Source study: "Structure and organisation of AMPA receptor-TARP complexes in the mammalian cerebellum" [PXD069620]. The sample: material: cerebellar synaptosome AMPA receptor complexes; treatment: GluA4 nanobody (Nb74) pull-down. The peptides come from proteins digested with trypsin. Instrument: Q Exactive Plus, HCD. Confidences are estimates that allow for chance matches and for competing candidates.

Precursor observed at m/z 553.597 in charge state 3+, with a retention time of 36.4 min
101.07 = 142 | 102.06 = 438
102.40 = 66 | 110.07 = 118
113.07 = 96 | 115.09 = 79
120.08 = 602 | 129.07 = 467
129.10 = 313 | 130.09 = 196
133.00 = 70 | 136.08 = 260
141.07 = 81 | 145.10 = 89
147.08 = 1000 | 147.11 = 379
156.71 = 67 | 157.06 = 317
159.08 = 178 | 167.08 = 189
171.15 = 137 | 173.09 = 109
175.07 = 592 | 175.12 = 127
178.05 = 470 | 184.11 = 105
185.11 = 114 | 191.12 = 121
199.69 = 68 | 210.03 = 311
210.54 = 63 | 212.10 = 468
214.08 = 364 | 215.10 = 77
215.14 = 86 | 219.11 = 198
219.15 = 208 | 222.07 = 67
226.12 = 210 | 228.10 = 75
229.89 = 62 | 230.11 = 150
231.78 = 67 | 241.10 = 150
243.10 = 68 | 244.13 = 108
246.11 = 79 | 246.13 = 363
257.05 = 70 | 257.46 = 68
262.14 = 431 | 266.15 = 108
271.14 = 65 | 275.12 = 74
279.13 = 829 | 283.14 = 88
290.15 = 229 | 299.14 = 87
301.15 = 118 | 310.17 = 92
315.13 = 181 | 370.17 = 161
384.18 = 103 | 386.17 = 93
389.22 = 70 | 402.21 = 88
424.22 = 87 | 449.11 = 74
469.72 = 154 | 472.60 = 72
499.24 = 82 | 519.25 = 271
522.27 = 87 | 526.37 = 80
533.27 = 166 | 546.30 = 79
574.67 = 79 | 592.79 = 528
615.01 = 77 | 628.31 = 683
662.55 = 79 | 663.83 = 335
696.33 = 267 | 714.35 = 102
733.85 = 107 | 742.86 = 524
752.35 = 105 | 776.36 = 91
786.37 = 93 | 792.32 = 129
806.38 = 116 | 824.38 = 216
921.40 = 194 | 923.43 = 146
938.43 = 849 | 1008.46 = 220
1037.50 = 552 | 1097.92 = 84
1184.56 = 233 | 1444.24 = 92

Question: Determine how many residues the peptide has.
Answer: The peptide has 15 residues.

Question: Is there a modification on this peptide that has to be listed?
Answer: No modifications to list.

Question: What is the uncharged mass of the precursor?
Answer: 1657.769 Da, calculated as (m/z − 1.00728) × 3.

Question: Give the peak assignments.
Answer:
147.11  y1 +K
262.14  y2 +D
533.27  y4 +RD
696.33  y5 +Y
824.38  y6 +Q
938.43  y7 +N
469.72  y7^2+
1037.50  y8 +V
519.25  y8^2+
1184.56  y9 +F
592.79  y9^2+
628.31  y10^2+ +A
663.83  y11^2+ +A
714.35  y12^2+ +T
742.86  y13^2+ +G
786.37  y14^2+ +S
175.07  b2 +SS
129.10  y1-H2O
130.09  y1-NH3
244.13  y2-H2O
806.38  y6-H2O
921.40  y7-NH3
733.85  y13-H2O^2+
157.06  b2-H2O
214.08  b3-H2O
315.13  b4-H2O
386.17  b5-H2O
147.08  a2
141.07  internal GT-H2O
145.10  internal TA-CO
159.08  internal GT
173.09  internal TA
191.12  internal AF-CO
212.10  internal GTA-H2O
219.11  internal AF
228.10  internal SGT-H2O
230.11  internal GTA
246.11  internal SGT
290.15  internal AAF
301.15  internal GTAA
389.22  internal AAFV
101.07  imm(Q)
120.08  imm(F)
136.08  imm(Y)

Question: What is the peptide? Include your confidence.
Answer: SSGTAAFVNQYRDDK, very strong

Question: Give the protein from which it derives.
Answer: BTB domain-containing protein (A0A8D0U821), residues 299 to 313; number of other genes with the same peptide: 5.

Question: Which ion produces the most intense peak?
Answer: The ion observed at m/z 147.08 is a2. It represents the first 2 residues (SS), charge 1+, minus CO.